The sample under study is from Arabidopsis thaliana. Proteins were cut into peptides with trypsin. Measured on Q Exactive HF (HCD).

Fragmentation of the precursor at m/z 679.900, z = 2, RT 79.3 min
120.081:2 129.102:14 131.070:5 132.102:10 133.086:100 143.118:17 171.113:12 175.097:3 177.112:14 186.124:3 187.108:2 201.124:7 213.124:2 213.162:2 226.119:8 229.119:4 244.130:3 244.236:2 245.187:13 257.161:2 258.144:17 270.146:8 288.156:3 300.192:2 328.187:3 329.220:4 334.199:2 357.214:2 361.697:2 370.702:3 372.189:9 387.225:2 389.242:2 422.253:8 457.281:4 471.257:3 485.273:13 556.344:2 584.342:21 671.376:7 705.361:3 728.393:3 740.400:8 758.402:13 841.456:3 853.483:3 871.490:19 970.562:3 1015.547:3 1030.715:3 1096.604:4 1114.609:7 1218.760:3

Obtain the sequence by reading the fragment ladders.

The precursor sits at m/z 679.900 with charge 2+, so the neutral mass is 1357.785 Da.

y ladder as read from the C-terminus, with water plus a proton (19.018) as the base:
y1 132.102: +113.084 = L/I
y2 245.187: +113.085 = L/I
y4 389.242: +144.055 = maybe G + S; order not shown
Gap from the last y ion to MH+: 969.55 = an unread stretch

b ions in order from the N-terminus, measured from a proton (1.007):
b? 257.161: +256.154 = maybe K + Q; order not shown
b? 372.189: +115.028 = D
b? 485.273: +113.084 = L/I
b? 584.342: +99.069 = V
b? 671.376: +87.034 = S
b? 758.402: +87.026 = S
b? 871.490: +113.088 = L/I
b? 970.562: +99.072 = V
b? 1114.609: +144.047 = maybe G + S; order not shown
Remaining mass between the last b ion and MH+ - H2O: 226.17 = a mass that would fit L/I + L/I

Reading, N- to C-terminus: [gap 256.154]DLVSSLV[gap 144.047]LL (unresolved stretches are given as masses). L = Leu or Ile.

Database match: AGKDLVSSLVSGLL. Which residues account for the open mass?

256.154 = AGK (calculated 256.154)
144.047 = SG (calculated 144.053)
The whole peptide comes to 1357.782 Da, against 1357.785 measured.

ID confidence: 0.99
Assignments: y1 = 132.102, internal VSG-H2O = 226.119, internal VSG = 244.130, y2 = 245.187, b3 = 257.161, internal SGL = 258.144, internal SSL-H2O = 270.146, internal SSL = 288.156, internal LVS = 300.192, internal DLV = 328.187, internal KDL = 357.214, b8-H2O++ = 370.702, b4 = 372.189, internal LVSS = 387.225, y4 = 389.242, a5 = 457.281, b5 = 485.273, a6 = 556.344, b6 = 584.342, b7 = 671.376, b8-H2O = 740.400, b8 = 758.402, b9-H2O = 853.483, b9 = 871.490, b10 = 970.562, b12-H2O = 1096.604, b12 = 1114.609